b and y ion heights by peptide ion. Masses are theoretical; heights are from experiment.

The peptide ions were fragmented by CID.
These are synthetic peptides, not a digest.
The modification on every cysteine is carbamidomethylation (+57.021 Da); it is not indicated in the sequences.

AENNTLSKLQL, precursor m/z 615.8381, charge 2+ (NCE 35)
201.0870 2 b2+
260.1605 9 y2+
315.1299 1 b3+
373.2445 4 y3+
429.1729 7 b4+
486.2614 21 b9++
501.3395 9 y4+
515.7982 7 y9++
530.2205 9 b5+
550.2908 100 b10++
580.3195 2 y10++
588.3715 23 y5+
643.3046 9 b6+
701.4556 13 y6+
730.3366 4 b7+
802.5033 5 y7+
858.4316 14 b8+
916.5462 2 y8+
971.5156 40 b9+
1030.5891 3 y9+
1099.5742 2 b10+

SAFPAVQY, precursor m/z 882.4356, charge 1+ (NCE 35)
310.1397 3 y2+
409.2082 3 y3+
474.2347 6 b5+
573.3031 65 b6+
577.2980 100 y5+
701.3617 40 b7+
724.3665 29 y6+

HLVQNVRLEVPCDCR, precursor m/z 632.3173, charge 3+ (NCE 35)
251.1503 11 b2+
335.1496 24 y2+
350.2187 1 b3+
354.1336 3 y5++
424.2485 1 b7++
478.2773 1 b4+
545.3118 8 b9++
592.3202 1 b5+
594.8460 12 b10++
602.7817 2 y9++
610.2072 4 y4+
652.3159 1 y10++
691.3886 1 b6+
707.2599 7 y5+
709.3374 3 y11++
773.3666 17 y12++
780.9012 42 b13++
806.3284 3 y6+
822.9009 100 y13++
847.4897 1 b7+
860.9165 2 b14++
879.4429 37 y14++
1089.6163 2 b9+
1188.6848 6 b10+

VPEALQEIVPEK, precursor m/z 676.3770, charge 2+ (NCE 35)
276.1554 2 y2+
326.1711 4 b3+
373.2082 100 y3+
397.2082 4 b4+
472.2766 28 y4+
510.2922 8 b5+
585.3607 8 y5+
626.8428 79 y11++
638.3508 6 b6+
714.4033 11 y6+
767.3934 8 b7+
842.4618 19 y7+
880.4775 37 b8+
955.5459 12 y8+
979.5459 86 b9+
1026.5830 13 y9+
1155.6256 12 y10+
1205.6412 4 b11+
1252.6783 2 y11+

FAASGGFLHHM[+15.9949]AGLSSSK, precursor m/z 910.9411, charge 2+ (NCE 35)
321.1768 10 y3+
377.1819 3 b4+
408.2089 34 y4+
434.2034 3 b5+
444.7218 4 b9++
467.2266 1 y9++
491.2249 5 b6+
513.2512 3 b10++
521.2930 12 y5+
535.7560 5 y10++
578.3144 29 y6+
586.7689 3 b11++
592.2980 4 y11++
622.2875 5 b12++
638.2933 6 b7+
649.3515 40 y7+
650.7982 16 b13++
665.8323 6 y12++
694.3430 18 y13++
707.3403 31 b14++
722.8537 27 y14++
750.8563 17 b15++
751.3774 21 b8+
766.3698 48 y15++
794.3723 12 b16++
796.3869 44 y8+
801.8883 34 y16++
837.4069 10 y17++
837.8883 25 b17++
888.4363 100 b9+
933.4459 69 y9+
1025.4951 48 b10+
1070.5048 75 y10+
1172.5305 25 b11+
1183.5889 36 y11+
1243.5677 22 b12+
1300.5891 9 b13+
1330.6572 8 y12+
1387.6787 8 y13+
1413.6732 31 b14+
1444.7002 9 y14+
1500.7052 6 b15+
1531.7322 6 y15+
1602.7693 3 y16+

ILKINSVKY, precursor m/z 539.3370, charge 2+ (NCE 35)
182.0812 12 y1+
227.1754 15 b2+
310.1761 28 y2+
355.2704 7 b3+
362.2054 3 y6++
409.2445 6 y3+
426.2529 100 y7++
448.8000 26 b8++
468.3544 29 b4+
482.7949 37 y8++
496.2766 10 y4+
582.3973 8 b5+
610.3195 27 y5+
669.4294 6 b6+
723.4036 50 y6+
768.4978 78 b7+
851.4985 75 y7+
896.5928 18 b8+
964.5826 7 y8+

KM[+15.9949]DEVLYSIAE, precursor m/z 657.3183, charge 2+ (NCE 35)
219.0975 32 y2+
276.1376 2 b2+
332.1816 6 y3+
391.1646 1 b3+
419.2137 27 y4+
448.2151 4 b7++
491.7311 12 b8++
520.2072 8 b4+
548.2732 33 b9++
582.2770 33 y5+
583.7917 100 b10++
619.2756 36 b5+
695.3610 24 y6+
732.3597 45 b6+
794.4294 5 y7+
895.4230 79 b7+
923.4720 2 y8+
982.4550 25 b8+
1038.4990 5 y9+
1095.5391 81 b9+
1166.5762 18 b10+

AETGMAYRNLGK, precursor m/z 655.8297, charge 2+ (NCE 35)
201.0870 2 b2+
204.1343 4 y2+
302.1347 2 b3+
317.2183 3 y3+
359.1561 1 b4+
411.2350 2 y7++
431.2613 3 y4+
476.7553 3 y8++
490.1966 2 b5+
505.2660 11 y9++
554.2662 1 b10++
555.7899 100 y10++
561.2337 2 b6+
582.7770 2 b11++
587.3624 11 y5+
620.3112 8 y11++
750.4257 21 y6+
821.4628 27 y7+
880.3982 6 b8+
952.5033 6 y8+
994.4411 6 b9+
1009.5248 11 y9+
1107.5251 22 b10+
1110.5724 10 y10+
1164.5466 15 b11+